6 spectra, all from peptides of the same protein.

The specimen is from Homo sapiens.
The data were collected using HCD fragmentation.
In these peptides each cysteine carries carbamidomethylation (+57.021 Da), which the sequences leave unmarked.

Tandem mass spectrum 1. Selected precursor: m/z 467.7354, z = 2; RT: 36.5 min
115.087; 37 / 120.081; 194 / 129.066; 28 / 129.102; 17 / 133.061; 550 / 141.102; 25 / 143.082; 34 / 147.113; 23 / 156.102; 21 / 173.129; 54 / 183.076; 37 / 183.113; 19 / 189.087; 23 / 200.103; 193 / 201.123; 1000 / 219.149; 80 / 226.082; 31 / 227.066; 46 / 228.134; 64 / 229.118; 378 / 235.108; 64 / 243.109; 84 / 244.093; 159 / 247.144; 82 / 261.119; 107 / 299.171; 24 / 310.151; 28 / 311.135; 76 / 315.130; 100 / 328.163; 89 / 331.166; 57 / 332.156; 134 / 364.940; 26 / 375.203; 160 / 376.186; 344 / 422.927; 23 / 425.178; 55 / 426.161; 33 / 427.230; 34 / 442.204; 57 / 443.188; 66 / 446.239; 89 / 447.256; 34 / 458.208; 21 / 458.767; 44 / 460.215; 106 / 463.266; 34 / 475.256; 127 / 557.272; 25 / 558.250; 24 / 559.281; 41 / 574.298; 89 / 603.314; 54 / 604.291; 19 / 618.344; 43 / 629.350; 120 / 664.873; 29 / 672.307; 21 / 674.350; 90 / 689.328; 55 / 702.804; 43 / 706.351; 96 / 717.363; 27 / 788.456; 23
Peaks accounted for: 133.061 is y1+ +N; 261.119 is y2+ +Q; 332.156 is y3+ +A; 460.215 is y4+ +Q; 559.281 is y5+ +V; 706.351 is y6+ +F; 229.118 is b2+ +DI; 376.186 is b3+ +F; 475.256 is b4+ +V; 603.314 is b5+ +Q; 674.350 is b6+ +A; 243.109 is y2-H2O+; 244.093 is y2-NH3+; 315.130 is y3-NH3+; 442.204 is y4-H2O+; 443.188 is y4-NH3+; 689.328 is y6-NH3+; 201.123 is a2+; 200.103 is int QA; 219.149 is int FV-CO; 228.134 is int VQ; 247.144 is int FV; 299.171 is int VQA; 328.163 is int QAQ; 375.203 is int FVQ; 427.230 is int VQAQ; 446.239 is int FVQA; 120.081 is imm(F)
Candidates:
1. DIFVQAQN 0.99

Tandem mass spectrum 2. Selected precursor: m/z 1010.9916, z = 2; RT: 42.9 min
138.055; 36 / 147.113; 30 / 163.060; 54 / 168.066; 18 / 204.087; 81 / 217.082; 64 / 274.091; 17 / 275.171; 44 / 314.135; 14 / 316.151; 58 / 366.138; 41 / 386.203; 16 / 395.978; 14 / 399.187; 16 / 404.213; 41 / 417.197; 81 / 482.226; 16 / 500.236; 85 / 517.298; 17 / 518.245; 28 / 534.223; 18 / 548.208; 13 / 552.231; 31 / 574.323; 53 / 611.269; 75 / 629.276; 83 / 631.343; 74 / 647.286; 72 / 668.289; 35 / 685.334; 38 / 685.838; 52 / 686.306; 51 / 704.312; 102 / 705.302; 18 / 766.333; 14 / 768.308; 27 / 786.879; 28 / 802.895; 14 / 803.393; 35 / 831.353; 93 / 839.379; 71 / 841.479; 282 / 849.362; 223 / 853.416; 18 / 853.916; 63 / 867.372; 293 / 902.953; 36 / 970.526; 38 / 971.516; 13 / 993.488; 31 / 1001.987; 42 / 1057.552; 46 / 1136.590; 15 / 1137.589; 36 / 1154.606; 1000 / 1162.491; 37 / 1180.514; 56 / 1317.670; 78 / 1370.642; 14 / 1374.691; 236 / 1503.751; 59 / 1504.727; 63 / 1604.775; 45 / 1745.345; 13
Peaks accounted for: 147.113 is y1+ +K; 275.171 is y2+ +Q; 404.213 is y3+ +E; 517.298 is y4+ +L; 574.323 is y5+ +G; 631.343 is y6+ +G; 841.479 is y8+ +PL; 970.526 is y9+ +E; 1057.552 is y10+ +S; 1154.606 is y11+ +P; 1317.670 is y12+ +Y; 1374.691 is y13+ +G; 1503.751 is y14+ +E; 1604.775 is y15+ +T; 802.895 is y15++; 853.416 is y16++ +T; 902.953 is y17++ +V; 217.082 is b2+ +SE; 316.151 is b3+ +V; 417.197 is b4+ +T; 518.245 is b5+ +T; 647.286 is b6+ +E; 704.312 is b7+ +G; 867.372 is b8+ +Y; 1180.514 is b11+ +PSE; 386.203 is y3-H2O+; 1136.590 is y11-H2O+; 1137.589 is y11-NH3+; 399.187 is b4-H2O+; 500.236 is b5-H2O+; 629.276 is b6-H2O+; 686.306 is b7-H2O+; 849.362 is b8-H2O+; 1162.491 is b11-H2O+; 839.379 is a8+; 1001.987 is p-H2O++; 314.135 is int PSE
Candidates:
1. SEVTTEGYPSEPLGGLEQK 0.99

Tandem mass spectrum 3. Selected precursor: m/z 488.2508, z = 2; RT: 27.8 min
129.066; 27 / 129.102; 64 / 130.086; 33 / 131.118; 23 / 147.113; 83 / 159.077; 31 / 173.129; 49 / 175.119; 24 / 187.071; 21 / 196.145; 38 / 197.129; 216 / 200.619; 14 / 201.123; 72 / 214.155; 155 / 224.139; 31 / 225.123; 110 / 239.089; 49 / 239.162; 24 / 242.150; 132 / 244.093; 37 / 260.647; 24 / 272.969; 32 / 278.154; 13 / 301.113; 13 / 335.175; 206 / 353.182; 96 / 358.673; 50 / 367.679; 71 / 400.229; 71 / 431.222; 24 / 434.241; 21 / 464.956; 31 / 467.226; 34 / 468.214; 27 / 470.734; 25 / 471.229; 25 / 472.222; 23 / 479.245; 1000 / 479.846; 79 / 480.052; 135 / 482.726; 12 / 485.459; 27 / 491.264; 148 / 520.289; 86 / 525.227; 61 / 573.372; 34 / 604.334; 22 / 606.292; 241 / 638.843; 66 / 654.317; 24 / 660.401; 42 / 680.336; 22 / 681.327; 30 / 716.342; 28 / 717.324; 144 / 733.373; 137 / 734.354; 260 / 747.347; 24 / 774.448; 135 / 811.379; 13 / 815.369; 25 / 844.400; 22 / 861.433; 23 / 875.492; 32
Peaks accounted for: 147.113 is y1+ +K; 278.154 is y2+ +M; 335.175 is y3+ +G; 434.241 is y4+ +V; 491.264 is y5+ +G; 606.292 is y6+ +D; 734.354 is y7+ +Q; 367.679 is y7++; 242.150 is b2+ +QI; 129.102 is y1-H2O+; 130.086 is y1-NH3+; 716.342 is y7-H2O+; 717.324 is y7-NH3+; 358.673 is y7-H2O++; 224.139 is b2-H2O+; 225.123 is b2-NH3+; 353.182 is b3-NH3+; 467.226 is b4-H2O+; 525.227 is b5-NH3+; 680.336 is b7-H2O+; 681.327 is b7-NH3+; 811.379 is b8-H2O+; 214.155 is a2+; 479.245 is p-H2O++; 244.093 is int QD; 301.113 is int QDG
Candidates:
1. QIQDGVGMK 0.99

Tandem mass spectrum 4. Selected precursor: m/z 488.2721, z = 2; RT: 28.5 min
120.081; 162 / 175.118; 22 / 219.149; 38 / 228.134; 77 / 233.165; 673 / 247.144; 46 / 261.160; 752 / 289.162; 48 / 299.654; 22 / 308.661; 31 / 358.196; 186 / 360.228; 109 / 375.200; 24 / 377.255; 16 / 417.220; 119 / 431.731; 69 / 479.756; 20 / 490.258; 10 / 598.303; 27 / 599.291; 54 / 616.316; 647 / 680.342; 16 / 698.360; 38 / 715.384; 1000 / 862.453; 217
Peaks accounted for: 175.118 is y1+ +R; 289.162 is y2+ +N; 417.220 is y3+ +Q; 616.316 is y5+ +QA; 308.661 is y5++; 715.384 is y6+ +V; 358.196 is y6++; 862.453 is y7+ +F; 431.731 is y7++; 261.160 is b2+ +IF; 360.228 is b3+ +V; 599.291 is y5-NH3+; 698.360 is y6-NH3+; 233.165 is a2+; 479.756 is p-NH3++; 219.149 is int FV-CO; 228.134 is int VQ; 247.144 is int FV; 375.200 is int FVQ; 120.081 is imm(F)
Candidates:
1. IFVQAQNR 0.99

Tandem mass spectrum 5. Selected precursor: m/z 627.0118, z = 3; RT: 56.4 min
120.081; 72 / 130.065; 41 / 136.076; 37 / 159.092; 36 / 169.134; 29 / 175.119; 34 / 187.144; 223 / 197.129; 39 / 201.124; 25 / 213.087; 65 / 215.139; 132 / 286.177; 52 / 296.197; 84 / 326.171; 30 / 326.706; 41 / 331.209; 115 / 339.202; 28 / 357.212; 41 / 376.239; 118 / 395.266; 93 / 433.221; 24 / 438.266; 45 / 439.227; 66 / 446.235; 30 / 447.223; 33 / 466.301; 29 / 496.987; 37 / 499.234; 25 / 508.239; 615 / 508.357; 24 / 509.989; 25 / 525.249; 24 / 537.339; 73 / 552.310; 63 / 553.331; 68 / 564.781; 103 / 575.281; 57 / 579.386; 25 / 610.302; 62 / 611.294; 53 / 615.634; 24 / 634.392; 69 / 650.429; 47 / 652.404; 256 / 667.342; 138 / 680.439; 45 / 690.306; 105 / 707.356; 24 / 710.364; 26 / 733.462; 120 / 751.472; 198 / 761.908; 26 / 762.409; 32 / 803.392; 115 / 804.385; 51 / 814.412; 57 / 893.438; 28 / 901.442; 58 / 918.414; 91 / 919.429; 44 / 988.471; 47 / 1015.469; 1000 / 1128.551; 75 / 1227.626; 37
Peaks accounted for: 175.119 is y1+ +R; 331.209 is y3+ +GV; 446.235 is y4+ +D; 575.281 is y5+ +E; 690.306 is y6+ +D; 803.392 is y7+ +L; 918.414 is y8+ +D; 1015.469 is y9+ +P; 508.239 is y9++; 1128.551 is y10+ +L; 564.781 is y10++; 1227.626 is y11+ +V; 761.908 is y14++ +PVV; 215.139 is b2+ +TL; 286.177 is b3+ +A; 357.212 is b4+ +A; 553.331 is b6+ +PV; 652.404 is b7+ +V; 751.472 is b8+ +V; 499.234 is y9-H2O++; 197.129 is b2-H2O+; 339.202 is b4-H2O+; 634.392 is b7-H2O+; 733.462 is b8-H2O+; 187.144 is a2+; 213.087 is int PD; 296.197 is int PVV; 326.171 is int LPD; 395.266 is int PVVV; 762.409 is y14++ 13C
Candidates:
1. TLAAPVVVLPDLDEDGVR 0.99

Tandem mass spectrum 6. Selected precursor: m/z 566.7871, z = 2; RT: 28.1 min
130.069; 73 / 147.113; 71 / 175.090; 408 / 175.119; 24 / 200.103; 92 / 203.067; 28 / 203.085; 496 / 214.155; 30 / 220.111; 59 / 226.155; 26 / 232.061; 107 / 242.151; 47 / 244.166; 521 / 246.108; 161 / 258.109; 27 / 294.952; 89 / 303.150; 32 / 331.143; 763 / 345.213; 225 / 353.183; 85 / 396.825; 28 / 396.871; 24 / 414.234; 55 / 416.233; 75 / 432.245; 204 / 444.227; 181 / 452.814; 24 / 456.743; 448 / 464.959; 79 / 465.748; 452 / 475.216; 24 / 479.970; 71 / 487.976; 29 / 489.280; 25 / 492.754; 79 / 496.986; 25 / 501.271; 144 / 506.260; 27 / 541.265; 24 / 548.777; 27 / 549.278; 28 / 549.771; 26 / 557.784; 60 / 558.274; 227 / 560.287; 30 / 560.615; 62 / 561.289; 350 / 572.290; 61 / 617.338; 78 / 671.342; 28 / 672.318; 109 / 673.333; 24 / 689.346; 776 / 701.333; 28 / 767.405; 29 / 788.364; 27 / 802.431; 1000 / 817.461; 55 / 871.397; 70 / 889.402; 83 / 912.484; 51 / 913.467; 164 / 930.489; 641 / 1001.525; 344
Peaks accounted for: 147.113 is y1+ +K; 244.166 is y2+ +P; 345.213 is y3+ +T; 432.245 is y4+ +S; 561.289 is y5+ +E; 689.346 is y6+ +Q; 802.431 is y7+ +L; 930.489 is y8+ +Q; 465.748 is y8++; 1001.525 is y9+ +A; 501.271 is y9++; 203.085 is b2+ +MA; 331.143 is b3+ +Q; 444.227 is b4+ +L; 572.290 is b5+ +Q; 701.333 is b6+ +E; 788.364 is b7+ +S; 889.402 is b8+ +T; 226.155 is y2-H2O+; 414.234 is y4-H2O+; 671.342 is y6-H2O+; 672.318 is y6-NH3+; 912.484 is y8-H2O+; 913.467 is y8-NH3+; 456.743 is y8-H2O++; 492.754 is y9-NH3++; 871.397 is b8-H2O+; 175.090 is a2+; 303.150 is a3+; 416.233 is a4+; 673.333 is a6+; 557.784 is p-H2O++; 558.274 is p-NH3++; 200.103 is int AQ; 214.155 is int QL-CO; 242.151 is int QL; 258.109 is int QE
Candidates:
1. MAQLQESTPK 0.99

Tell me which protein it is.
Protein FAM234B (FAM234B, A2RU67).

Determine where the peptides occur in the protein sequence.
SEVTTEGYPSEPLGGLEQK (75-93), TLAAPVVVLPDLDEDGVR (256-273), DIFVQAQN (343-350), IFVQAQNR (344-351), QIQDGVGMK (447-455), MAQLQESTPK (591-600).

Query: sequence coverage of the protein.
65 of its 622 residues (10%).